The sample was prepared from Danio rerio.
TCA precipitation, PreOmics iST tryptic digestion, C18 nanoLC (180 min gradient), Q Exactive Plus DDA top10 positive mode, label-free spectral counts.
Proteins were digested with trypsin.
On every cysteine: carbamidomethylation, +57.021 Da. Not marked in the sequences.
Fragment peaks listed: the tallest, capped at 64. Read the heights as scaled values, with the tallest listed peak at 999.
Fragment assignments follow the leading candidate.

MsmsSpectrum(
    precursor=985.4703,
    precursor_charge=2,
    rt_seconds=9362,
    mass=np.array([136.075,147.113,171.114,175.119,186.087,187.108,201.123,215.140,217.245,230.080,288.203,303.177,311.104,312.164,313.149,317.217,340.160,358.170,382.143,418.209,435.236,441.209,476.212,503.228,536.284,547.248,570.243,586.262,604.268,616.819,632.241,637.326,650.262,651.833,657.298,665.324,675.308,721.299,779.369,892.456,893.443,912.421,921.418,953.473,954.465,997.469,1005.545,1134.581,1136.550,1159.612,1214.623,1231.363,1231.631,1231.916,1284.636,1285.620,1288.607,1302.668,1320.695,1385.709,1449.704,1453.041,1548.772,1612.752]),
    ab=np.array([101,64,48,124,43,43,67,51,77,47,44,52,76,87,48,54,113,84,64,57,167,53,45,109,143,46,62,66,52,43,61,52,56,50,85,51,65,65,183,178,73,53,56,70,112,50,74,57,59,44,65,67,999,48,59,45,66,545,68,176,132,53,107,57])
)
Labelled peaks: 175.119 (y1 +R), 435.236 (y3 +PY), 536.284 (y4 +T), 665.324 (y5 +E), 779.369 (y6 +N), 892.456 (y7 +L), 1005.545 (y8 +I), 1134.581 (y9 +E), 1231.631 (y10 +P), 1302.668 (y11 +A), 651.833 (y11^2+), 1449.704 (y12 +M[Oxidation]), 1612.752 (y13 +Y), 358.170 (b5), 418.209 (y3-17), 1214.623 (y10-17), 1385.709 (y12-64), 1548.772 (y13-64), 340.160 (b5-18), 503.228 (b6-18), 650.262 (b7-18), 675.308 (b8-64), 721.299 (b8-18), 953.473 (precursor-64^2+), 311.104 (int(YM[Oxidation])), 382.143 (int(AYM[Oxidation])), 136.075 (immonium Y)
Likeliest peptide: AGTGAYM[Oxidation]APEILNETPYR, confident
Modifications: oxidation on M7; Precursor error: +0.5 ppm; Matched intensity: 65%; Bond coverage: 12 of 17; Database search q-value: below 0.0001; Protein's organism: Danio rerio; Neutral mass: 1968.926 Da; Residues the ladder does not order: A1-A5, P16-Y17